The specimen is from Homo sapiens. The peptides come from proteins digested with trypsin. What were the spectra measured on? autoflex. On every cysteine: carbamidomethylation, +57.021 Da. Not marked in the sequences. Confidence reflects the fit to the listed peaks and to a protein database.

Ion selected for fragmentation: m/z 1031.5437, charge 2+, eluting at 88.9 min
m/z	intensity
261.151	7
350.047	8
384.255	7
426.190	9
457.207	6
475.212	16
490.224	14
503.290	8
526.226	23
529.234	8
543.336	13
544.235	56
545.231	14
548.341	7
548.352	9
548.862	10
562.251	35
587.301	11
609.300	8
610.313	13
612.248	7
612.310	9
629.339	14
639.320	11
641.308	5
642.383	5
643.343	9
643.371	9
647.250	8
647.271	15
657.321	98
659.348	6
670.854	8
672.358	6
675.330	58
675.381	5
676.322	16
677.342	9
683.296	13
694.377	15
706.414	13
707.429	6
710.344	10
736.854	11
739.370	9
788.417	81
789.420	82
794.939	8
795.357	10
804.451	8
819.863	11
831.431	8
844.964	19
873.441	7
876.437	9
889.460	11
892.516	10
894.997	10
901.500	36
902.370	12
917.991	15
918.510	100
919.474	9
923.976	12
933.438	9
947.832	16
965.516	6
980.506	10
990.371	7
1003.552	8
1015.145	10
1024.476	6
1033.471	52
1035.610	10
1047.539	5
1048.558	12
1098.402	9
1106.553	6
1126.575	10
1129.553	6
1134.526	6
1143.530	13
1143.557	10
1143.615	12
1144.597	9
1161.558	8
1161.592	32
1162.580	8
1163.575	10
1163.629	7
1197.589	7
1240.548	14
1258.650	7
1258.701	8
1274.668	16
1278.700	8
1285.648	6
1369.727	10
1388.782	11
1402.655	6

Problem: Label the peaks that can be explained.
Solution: 548.352 y4, 706.414 y6, 918.510 y8, 1047.539 y9, 1161.592 y10, 1274.668 y11, 694.377 y12(2+), 844.964 y15(2+), 475.212 b4, 562.251 b5, 675.330 b6, 788.417 b7, 901.500 b8, 1144.597 b10, 384.255 y3-NH3, 1143.557 y10-H2O, 629.339 y11-NH3(2+), 1369.727 y12-H2O, 457.207 b4-H2O, 544.235 b5-H2O, 545.231 b5-NH3, 657.321 b6-H2O, 1126.575 b10-H2O, 789.420 b7 iso1

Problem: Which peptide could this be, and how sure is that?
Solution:
1) (pyro)-QYVTSLLLNEPDGTFLLR [0.99]